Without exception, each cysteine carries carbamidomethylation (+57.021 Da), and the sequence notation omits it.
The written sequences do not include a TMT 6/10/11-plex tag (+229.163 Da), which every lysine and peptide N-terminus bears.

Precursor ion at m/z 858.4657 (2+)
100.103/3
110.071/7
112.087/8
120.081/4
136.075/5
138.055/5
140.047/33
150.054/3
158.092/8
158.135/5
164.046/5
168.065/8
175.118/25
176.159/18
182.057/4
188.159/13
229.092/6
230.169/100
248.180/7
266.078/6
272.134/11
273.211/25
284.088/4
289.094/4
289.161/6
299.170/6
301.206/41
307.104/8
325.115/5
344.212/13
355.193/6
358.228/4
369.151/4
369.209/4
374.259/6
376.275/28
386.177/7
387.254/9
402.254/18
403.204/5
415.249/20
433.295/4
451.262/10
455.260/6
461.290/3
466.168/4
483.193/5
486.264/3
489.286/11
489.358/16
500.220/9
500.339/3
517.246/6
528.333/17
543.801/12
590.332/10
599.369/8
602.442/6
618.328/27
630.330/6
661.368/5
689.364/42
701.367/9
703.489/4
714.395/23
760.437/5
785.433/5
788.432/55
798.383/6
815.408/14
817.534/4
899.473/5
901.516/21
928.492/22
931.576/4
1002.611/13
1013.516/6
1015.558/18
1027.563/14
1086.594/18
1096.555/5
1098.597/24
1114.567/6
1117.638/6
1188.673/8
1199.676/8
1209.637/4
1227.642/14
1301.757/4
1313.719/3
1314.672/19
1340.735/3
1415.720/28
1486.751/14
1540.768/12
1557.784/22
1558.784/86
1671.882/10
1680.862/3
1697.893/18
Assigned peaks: y1 +R = 175.118, y2 +N = 289.161, y3 +N = 403.204, y4 +N = 517.246, y5 +L = 630.330, y6 +A = 701.367, y7 +N = 815.408, y8 +L = 928.492, y9 +V = 1027.563, y10 +A = 1098.597, y11 +E = 1227.642, y12 +S = 1314.672, y13 +T = 1415.720, b1 +A = 301.206, b2 +T = 402.254, b3 +S = 489.286, b4 +E = 618.328, b5 +A = 689.364, b6 +V = 788.432, b7 +L = 901.516, b8 +N = 1015.558, b9 +A = 1086.594, b10 +L = 1199.676, b11 +N = 1313.719, y1-NH3 = 158.092, y2-NH3 = 272.134, y3-NH3 = 386.177, y4-NH3 = 500.220, y7-NH3 = 798.383, y11-H2O = 1209.637, a1 = 273.211, a2 = 374.259, a3 = 461.290, a4 = 590.332, a5 = 661.368, a6 = 760.437, int(NN) = 229.092, int(LNA) = 299.170, immonium R-NH3 = 112.087, cleaved tag = 230.169
Match: ATSEAVLNALNNNR [almost certain]
Modifications: only the fixed ones
Chemical formula: C68[13C]4H123N22[15N]O25
Calculated monoisotopic mass: 1714.9165 Da
Matched intensity: 53%
Bonds covered: 13 of 13
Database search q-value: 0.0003
From protein: Arginase (NEMVEDRAFT_v1g241846, A7RZV8)
Taxon: Nematostella vectensis
Precursor neutral mass: 1714.917 Da
Order taken from the database: none

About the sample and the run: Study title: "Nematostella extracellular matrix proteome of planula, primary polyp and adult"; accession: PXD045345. organism=Nematostella vectensis. Experimental condition: material: decellularized mesoglea (extracellular matrix). Protein digestion was performed with trypsin. Instrument of acquisition: Q Exactive.